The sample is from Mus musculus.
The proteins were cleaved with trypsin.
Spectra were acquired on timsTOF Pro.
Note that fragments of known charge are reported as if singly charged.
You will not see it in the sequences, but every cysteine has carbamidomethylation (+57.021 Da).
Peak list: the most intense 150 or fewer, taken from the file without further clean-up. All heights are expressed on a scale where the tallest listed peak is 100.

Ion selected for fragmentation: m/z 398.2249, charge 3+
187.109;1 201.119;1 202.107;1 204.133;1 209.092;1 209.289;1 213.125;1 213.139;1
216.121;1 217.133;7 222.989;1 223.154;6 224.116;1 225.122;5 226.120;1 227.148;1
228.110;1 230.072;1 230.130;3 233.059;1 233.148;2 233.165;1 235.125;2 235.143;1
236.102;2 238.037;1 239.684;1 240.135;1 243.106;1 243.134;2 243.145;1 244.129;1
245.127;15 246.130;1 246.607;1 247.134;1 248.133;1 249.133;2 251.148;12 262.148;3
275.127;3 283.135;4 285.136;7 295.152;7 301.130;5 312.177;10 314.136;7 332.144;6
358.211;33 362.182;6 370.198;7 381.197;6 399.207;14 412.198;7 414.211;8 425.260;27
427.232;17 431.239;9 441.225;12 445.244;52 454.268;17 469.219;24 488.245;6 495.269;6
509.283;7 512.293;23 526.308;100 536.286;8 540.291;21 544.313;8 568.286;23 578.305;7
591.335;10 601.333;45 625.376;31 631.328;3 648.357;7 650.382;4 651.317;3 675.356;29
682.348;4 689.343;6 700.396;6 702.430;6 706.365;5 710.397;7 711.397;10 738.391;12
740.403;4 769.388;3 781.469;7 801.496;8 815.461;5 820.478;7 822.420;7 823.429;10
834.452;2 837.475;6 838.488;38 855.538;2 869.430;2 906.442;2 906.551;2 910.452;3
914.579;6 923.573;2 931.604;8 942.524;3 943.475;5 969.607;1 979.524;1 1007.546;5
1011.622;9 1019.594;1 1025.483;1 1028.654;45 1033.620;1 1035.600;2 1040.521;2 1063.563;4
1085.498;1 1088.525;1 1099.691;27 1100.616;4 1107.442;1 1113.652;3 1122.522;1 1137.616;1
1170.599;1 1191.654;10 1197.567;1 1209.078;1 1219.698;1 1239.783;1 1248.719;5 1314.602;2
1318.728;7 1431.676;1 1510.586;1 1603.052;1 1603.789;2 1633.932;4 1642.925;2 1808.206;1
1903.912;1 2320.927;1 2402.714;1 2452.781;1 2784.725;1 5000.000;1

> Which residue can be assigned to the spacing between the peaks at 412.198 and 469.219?
Here the gap is 57.021, a match for glycine (G) with its residue mass of 57.021.

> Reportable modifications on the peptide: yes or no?
No reportable modification.

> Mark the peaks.
295.152 [y2-NH3], 301.130 [internal WGG], 312.177 [y2], 412.198 [b4], 425.260 [y3], 441.225 [a5], 469.219 [b5], 509.283 [y4-NH3], 526.308 [y4], 540.291 [a6], 568.286 [b6], 625.376 [y5], 781.469 [y7], 820.478 [y8-H2O], 838.488 [y8], 1007.546 [y9-NH3]

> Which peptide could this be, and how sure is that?
PAWGGVVTLHR, probability 0.99

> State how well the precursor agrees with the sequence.
A theoretical m/z of 398.2244 puts the error at +1.3 ppm.

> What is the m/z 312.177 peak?
That peak, m/z 312.177, is y2: the last 2 residues (HR), charge 1+.